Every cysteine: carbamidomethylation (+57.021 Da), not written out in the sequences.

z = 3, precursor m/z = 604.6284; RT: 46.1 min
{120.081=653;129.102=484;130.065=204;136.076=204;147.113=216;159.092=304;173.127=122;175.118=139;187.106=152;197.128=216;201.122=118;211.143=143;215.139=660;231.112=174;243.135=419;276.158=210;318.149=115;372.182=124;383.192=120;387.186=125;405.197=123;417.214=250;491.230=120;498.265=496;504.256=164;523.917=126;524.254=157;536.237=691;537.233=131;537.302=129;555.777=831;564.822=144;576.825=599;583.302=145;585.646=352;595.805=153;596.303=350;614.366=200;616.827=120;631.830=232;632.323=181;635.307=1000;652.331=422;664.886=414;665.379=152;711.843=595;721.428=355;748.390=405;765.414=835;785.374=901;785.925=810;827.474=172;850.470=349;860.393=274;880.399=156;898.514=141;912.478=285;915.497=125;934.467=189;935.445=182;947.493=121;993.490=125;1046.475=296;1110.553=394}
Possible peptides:
1) ELFCAKEWLVMEEK, 0.99
Modifications: only the fixed ones | Chemical formula: C82H126N18O24S2 | Calculated mass: 1810.8634 Da | Precursor error: -0.0 ppm | Explained intensity: 44% | Bond coverage: 11 of 13 | Measured neutral mass: 1810.863 Da | Order not shown by the fragments: E1-L2, K6-E7
Marked peaks:
m/z 120.081: Imm-F
m/z 129.102: y1-H2O
m/z 147.113: y1
m/z 159.092: Imm-W
m/z 215.139: a2
m/z 243.135: b2
m/z 276.158: y2
m/z 387.186: y3-H2O
m/z 405.197: y3
m/z 523.917: y12^3
m/z 524.254: y12^3+i
m/z 536.237: y4
m/z 596.303: y9^2
m/z 631.830: y10^2
m/z 635.307: y5
m/z 711.843: y11^2
m/z 748.390: y6
m/z 785.374: y12^2
m/z 860.393: b7-H2O
m/z 934.467: y7
m/z 1046.475: b8-H2O

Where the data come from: Sample conditions: run type: standard. The peptide ions were fragmented by HCD. These are synthetic peptides, not a digest.